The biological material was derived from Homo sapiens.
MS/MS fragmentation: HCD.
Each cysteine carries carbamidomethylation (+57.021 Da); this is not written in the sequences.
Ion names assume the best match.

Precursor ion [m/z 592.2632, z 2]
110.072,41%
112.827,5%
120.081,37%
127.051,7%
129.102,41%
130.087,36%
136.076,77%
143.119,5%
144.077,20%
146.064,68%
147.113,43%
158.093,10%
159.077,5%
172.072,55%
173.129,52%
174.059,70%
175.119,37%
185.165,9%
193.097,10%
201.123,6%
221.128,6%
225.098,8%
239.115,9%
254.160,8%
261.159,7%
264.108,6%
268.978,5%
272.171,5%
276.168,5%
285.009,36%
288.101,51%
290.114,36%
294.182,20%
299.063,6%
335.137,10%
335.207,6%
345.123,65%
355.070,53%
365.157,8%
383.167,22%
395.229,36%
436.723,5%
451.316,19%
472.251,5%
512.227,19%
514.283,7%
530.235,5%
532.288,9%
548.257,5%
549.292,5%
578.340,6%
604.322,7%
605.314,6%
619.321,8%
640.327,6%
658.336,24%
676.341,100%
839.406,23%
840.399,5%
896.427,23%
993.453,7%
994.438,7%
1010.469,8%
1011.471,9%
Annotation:
147.113	y(1) +K
294.182	y(2) +F
395.229	y(3) +T
532.288	y(4) +H
619.321	y(5) +S
676.341	y(6) +G
839.406	y(7) +Y
896.427	y(8) +G
1010.469	y(9) +N
174.059	b(1) +[+42.0106]-M
288.101	b(2) +N
345.123	b(3) +G
129.102	y(1)-H2O
130.087	y(1)-NH3
514.283	y(4)-H2O
658.336	y(6)-H2O
993.453	y(9)-NH3
146.064	a(1)
144.077	internal NG-CO
172.072	internal NG
225.098	internal SH
239.115	internal HT
335.137	internal NGY
383.167	internal GSHT
110.072	immonium H
120.081	immonium F
136.076	immonium Y
1011.471	y(9) isotope
Proposed sequence: [+42.0106]-MNGYGSHTFK
Confidence: 99%
Lower-ranked matches: -
Modified residues: acetylation on the N-terminus
Precursor mass error: -0.8 ppm
Intensity explained: 68%
Backbone bonds with an ion: 9 of 9
Protein: Catalase (CAT, P04040)
Location: 212-221
Precursor neutral mass: 1182.512 Da
Order not shown by the fragments: none